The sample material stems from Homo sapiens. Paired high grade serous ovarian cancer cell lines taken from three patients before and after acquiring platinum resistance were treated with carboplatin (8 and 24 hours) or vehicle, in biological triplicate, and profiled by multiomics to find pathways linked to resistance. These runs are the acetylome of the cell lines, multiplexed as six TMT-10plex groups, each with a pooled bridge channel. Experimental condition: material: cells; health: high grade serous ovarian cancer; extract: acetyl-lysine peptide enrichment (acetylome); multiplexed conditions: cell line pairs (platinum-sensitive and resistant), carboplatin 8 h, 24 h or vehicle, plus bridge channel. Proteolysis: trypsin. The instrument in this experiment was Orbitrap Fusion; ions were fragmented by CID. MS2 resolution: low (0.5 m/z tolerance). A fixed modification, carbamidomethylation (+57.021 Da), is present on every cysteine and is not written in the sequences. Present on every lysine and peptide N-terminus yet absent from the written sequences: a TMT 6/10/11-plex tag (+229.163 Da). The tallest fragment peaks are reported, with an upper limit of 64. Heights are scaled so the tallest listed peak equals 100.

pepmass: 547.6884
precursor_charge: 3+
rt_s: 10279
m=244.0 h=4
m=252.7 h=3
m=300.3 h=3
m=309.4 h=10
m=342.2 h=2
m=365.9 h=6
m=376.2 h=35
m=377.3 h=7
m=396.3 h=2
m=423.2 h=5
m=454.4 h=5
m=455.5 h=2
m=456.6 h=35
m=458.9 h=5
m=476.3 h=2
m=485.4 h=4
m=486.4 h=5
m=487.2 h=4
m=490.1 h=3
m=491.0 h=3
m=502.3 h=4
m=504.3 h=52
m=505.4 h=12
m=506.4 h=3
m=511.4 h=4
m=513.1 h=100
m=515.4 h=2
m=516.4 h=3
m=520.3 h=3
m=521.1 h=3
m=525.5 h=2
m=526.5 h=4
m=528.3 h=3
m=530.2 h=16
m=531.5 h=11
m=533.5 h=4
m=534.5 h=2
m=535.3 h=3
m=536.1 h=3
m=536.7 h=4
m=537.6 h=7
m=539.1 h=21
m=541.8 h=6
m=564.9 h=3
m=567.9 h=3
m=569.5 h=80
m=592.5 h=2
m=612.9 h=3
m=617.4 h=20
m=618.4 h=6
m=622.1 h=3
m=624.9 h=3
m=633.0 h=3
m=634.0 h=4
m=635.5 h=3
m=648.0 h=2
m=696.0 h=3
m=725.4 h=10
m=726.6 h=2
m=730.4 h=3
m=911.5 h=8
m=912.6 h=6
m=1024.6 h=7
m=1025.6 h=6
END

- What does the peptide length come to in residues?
  10 residues in total.

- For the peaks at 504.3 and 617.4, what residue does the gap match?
  The peaks are 113.1 apart, matching leucine or isoleucine (L/I) with residue mass 113.1.

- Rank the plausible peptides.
  PATLLWLIQK (99%)

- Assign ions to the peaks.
  513.1 = b7^2, 569.5 = b8^2, 504.3 = y2, 456.6 = b6^2, 376.2 = y1, 617.4 = y3, 505.4 = y2 isotope, 309.4 = y3^2, 725.4 = b5, 911.5 = b6, 1024.6 = b7, 377.3 = y1 isotope, 618.4 = y3 isotope, 912.6 = b6 isotope, 458.9 = y5^2, 730.4 = y4, 515.4 = y6^2, 726.6 = b5 isotope